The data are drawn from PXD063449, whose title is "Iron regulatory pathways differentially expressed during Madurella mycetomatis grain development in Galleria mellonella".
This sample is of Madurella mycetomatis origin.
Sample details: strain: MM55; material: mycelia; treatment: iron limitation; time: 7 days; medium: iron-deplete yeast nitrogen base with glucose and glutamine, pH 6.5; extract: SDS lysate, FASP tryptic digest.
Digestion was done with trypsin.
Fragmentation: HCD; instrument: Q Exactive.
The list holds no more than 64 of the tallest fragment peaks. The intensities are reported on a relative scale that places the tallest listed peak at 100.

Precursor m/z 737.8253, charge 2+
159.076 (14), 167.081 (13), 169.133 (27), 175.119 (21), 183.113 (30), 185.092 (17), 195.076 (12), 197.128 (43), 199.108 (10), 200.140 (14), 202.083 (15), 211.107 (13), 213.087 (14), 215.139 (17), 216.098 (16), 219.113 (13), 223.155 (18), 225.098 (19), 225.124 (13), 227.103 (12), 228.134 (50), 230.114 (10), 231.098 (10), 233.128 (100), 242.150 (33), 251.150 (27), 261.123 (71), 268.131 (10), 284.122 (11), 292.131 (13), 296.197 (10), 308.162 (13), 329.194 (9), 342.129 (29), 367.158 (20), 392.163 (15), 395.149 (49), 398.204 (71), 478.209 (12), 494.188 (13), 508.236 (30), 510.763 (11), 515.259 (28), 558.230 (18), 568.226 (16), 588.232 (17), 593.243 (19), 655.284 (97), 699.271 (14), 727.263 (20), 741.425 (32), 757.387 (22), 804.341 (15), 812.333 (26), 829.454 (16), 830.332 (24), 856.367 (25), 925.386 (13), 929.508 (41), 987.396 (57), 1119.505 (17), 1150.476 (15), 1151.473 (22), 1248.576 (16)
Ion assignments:
398.204	y3 +HIE
558.230	y4 +C[Carbamidomethyl]
655.284	y5 +P
856.367	y7 +SN
987.396	y8 +M
1150.476	y9 +Y
228.134	b2 +IN
211.107	b2-NH3
308.162	b3-NH3
200.140	a2
392.163	int. PYM
395.149	int. PC[Carbamidomethyl]H
508.236	int. PC[Carbamidomethyl]HI
1151.473	y9 M+1
Best match: INPYMSNPC[Carbamidomethyl]HIE [almost certain]
Modifications: carbamidomethylation on C9
Theoretical neutral mass: 1473.6381 Da
Explained intensity: 32%
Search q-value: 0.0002
Source protein: Large ribosomal subunit protein uL22 (MMYC01_204775, A0A175W5M6)
Taxon: Madurella mycetomatis
Precursor neutral mass: 1473.636 Da
Termini: one end was not made by the enzyme
Order not shown by the fragments: I1-N2, S6-N7, H10-E12